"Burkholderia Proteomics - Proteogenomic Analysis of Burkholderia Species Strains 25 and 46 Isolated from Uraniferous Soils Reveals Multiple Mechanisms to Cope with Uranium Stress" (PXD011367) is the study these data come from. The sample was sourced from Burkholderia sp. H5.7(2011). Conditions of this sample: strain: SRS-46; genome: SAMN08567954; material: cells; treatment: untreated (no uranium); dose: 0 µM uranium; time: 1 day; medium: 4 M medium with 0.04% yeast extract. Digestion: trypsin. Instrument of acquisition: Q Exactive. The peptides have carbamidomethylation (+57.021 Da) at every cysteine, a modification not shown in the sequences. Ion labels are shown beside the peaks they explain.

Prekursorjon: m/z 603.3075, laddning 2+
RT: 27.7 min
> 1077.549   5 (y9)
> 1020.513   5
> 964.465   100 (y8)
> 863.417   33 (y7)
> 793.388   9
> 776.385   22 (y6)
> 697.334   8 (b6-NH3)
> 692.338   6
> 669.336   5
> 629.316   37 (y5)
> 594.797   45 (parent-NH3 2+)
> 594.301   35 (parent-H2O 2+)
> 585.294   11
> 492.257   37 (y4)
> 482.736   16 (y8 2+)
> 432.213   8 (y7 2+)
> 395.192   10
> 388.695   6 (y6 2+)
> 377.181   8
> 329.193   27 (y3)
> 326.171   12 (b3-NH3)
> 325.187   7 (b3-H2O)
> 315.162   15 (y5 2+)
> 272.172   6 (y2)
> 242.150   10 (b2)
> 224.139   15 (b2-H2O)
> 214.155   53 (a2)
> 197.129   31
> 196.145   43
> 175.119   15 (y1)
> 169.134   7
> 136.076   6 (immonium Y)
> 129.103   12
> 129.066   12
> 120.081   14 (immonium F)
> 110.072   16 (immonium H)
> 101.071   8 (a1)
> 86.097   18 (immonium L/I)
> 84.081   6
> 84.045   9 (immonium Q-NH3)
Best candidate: QITSFHYGPR (confident)
Calculated monoisotopic mass: 1204.5989 Da; Precursor error: +1.3 ppm; Intensity explained: 78%; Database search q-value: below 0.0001; Observed mass: 1204.600 Da; Order not fixed by the main ion series: none